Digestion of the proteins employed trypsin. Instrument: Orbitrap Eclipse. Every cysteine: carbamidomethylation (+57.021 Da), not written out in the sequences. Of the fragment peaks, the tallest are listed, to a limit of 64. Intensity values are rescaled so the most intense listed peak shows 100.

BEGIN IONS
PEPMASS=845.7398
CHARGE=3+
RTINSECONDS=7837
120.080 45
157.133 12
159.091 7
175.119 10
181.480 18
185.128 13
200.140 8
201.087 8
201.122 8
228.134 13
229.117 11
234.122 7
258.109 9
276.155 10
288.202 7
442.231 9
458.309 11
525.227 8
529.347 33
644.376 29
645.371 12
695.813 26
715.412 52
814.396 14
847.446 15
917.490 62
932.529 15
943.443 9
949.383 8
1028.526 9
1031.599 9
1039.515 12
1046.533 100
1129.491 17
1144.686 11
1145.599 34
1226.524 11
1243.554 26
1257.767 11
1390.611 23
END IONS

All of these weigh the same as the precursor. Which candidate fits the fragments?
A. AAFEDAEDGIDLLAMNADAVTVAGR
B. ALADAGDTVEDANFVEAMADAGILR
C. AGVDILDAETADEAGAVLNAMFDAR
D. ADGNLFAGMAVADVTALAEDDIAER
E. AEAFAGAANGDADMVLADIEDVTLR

B, peptide ALADAGDTVEDANFVEAMADAGILR.

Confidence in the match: almost certain
Ions assigned:
120.080 F immonium
157.133 a2
175.119 y1
185.128 b2
201.087 internal EA
201.122 internal TV
229.117 internal VE
258.109 internal ADA
288.202 y2
442.231 b5
458.309 y4
529.347 y5
644.376 y6
715.412 y7
814.396 b9
917.490 y9
943.443 b10
1028.526 y10-H2O
1046.533 y10
1129.491 b12
1145.599 y11
1226.524 b13-NH3
1243.554 b13
1390.611 b14